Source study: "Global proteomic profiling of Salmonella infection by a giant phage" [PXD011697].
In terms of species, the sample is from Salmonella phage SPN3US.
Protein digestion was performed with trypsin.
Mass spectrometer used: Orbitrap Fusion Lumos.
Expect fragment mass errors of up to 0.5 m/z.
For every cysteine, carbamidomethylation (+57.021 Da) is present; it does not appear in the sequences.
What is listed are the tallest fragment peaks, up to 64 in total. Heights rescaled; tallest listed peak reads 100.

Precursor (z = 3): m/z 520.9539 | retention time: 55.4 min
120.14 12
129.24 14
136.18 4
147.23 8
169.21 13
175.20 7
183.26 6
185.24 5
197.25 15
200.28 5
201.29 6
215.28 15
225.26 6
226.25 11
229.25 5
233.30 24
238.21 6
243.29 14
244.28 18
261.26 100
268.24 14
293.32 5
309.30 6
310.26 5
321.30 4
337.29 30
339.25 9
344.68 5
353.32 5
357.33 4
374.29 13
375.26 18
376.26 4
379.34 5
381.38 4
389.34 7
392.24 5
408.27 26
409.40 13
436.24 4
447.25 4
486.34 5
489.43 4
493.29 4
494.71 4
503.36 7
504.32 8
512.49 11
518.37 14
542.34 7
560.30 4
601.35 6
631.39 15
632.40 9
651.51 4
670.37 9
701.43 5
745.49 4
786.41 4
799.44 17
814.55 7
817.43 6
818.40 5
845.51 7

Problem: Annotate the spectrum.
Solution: {"y1 +R": 175.20, "y3 +LT": 389.34, "y4 +E": 518.37, "y5 +I": 631.39, "y12 2+": 745.49, "b4": 447.25, "b5 +I": 560.30, "b6 2+ +Q": 344.68, "b7 +E": 817.43, "b5-H2O": 542.34, "b6-H2O": 670.37, "b7-H2O": 799.44}

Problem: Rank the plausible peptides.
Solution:
- ATHHIQEIIELTR (prob. 0.99)

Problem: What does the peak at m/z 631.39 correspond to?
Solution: The annotation at m/z 631.39 is y5, which stands for the last 5 residues (IELTR), charge 1+.

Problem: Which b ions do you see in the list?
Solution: b4, b5, b6 and b7.

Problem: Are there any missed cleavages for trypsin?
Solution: None present.